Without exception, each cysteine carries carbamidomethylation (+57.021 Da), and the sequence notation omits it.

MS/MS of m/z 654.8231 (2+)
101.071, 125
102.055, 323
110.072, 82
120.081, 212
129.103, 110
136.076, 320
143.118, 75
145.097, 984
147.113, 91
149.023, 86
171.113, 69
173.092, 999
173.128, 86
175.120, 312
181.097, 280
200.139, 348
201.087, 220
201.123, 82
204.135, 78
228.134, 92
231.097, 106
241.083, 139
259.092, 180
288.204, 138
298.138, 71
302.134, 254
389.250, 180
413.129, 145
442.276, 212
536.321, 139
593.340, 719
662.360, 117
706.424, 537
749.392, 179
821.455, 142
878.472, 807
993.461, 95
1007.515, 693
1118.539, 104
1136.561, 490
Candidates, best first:
1) TAEEGDLGFTLR	99%
PTMs: none
Molecular formula: C56H89N15O21
Monoisotopic mass: 1307.6357 Da
Precursor mass error: -3.1 ppm
Precursor neutral mass: 1307.632 Da
Residues whose order the peaks leave open: T1-A2
Annotated peaks: 175.120 [y1] | 288.204 [y2] | 389.250 [y3] | 536.321 [y4] | 593.340 [y5] | 706.424 [y6] | 821.455 [y7] | 878.472 [y8] | 1007.515 [y9] | 1136.561 [y10] | 173.092 [b2] | 302.134 [b3] | 1118.539 [y10-H2O] | 145.097 [a2] | 143.118 [internal LG-CO] | 171.113 [internal LG] | 201.087 [internal AE] | 231.097 [internal EE-CO] | 241.083 [internal EE-H2O] | 259.092 [internal EE] | 102.055 [imm E] | 120.081 [imm F]

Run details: The biological source of the sample is Homo sapiens. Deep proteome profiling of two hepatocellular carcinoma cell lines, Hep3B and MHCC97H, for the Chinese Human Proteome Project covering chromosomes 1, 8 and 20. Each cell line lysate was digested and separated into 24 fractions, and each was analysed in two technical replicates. Sample conditions: run type: fraction series; strain: Hep3B; material: cells; health: hepatocellular carcinoma; method: Q Exactive, data-dependent LC-MS/MS; fraction: fraction 23. The spectra were recorded with HCD fragmentation.